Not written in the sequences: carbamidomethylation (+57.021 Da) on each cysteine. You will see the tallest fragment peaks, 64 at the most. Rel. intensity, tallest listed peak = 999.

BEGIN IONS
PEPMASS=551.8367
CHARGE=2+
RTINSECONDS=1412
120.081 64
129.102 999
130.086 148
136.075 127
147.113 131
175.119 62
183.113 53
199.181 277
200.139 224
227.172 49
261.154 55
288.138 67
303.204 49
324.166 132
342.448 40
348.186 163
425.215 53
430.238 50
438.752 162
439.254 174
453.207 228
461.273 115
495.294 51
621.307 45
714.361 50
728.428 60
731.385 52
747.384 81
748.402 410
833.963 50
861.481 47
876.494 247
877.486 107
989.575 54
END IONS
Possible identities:
1. ILKGMVISNK 0.99
Chemical formula: C49H91N13O13S; Calculated monoisotopic mass: 1101.6580 Da; Bonds covered: 7 of 9; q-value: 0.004; Precursor neutral mass: 1101.659 Da; Residues whose order the peaks leave open: G4-V6
Fragment annotation: y1-H2O = 129.102; y7 = 748.402; a2 = 199.181; y8 = 876.494; y8²⁺ isotope = 439.254; y3 = 348.186; y8²⁺ = 438.752; y1-NH3 = 130.086; y1 = 147.113; y4 = 461.273; internal-GMV = 288.138; y2 = 261.154; y9 = 989.575; y7-NH3 = 731.385; y9²⁺ = 495.294; y8-NH3²⁺ = 430.238; b2 = 227.172

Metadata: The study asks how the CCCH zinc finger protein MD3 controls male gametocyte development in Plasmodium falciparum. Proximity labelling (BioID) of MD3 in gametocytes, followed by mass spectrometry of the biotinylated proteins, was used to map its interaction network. enzyme=trypsin. How were the ions fragmented? By HCD.